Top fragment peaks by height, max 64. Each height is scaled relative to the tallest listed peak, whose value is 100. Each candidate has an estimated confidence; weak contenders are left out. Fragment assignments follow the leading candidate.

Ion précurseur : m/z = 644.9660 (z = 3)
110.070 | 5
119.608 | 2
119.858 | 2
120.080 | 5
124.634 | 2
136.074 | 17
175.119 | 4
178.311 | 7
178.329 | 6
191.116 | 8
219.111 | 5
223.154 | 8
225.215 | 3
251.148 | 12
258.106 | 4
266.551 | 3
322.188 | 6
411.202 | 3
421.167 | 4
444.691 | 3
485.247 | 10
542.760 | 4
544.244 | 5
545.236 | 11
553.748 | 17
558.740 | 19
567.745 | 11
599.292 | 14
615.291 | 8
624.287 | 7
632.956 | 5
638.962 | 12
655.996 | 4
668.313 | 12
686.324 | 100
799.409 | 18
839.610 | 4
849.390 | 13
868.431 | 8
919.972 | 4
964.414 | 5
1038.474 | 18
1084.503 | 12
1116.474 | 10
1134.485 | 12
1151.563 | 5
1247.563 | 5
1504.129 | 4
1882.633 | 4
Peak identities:
110.07,H immonium
120.08,F immonium
136.07,Y immonium
175.12,y1
191.12,a2
219.11,b2
322.19,y2
485.25,y3
542.76,y9(2+)
544.24,b5
558.74,b11-H2O(2+)
567.75,b11(2+)
599.29,y4
615.29,b6
624.29,b12(2+)
638.96,precursor-H2O(3+)
668.31,b7-H2O
686.32,b7
799.41,y6
849.39,b8
868.43,y7
964.41,b9
1084.50,y9
1116.47,b11-H2O
1134.49,b11
1247.56,b12
Possible identities:
1. AFSHTAAYDTS(-18.01)ISNYFR (0.80)
2. AFSHTAAYDT(-18.01)SISNYFR (0.05)
Too few site-determining ions to place the modification firmly.
Observed mass: 1931.876 Da

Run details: The study covers Yarrowia lipolytica and Rhodotorula toruloides. The sample: strain: IFO0880; material: cells; method: label-free data-dependent acquisition, Orbitrap Fusion Lumos. Protease used: trypsin. How were the ions fragmented? By HCD.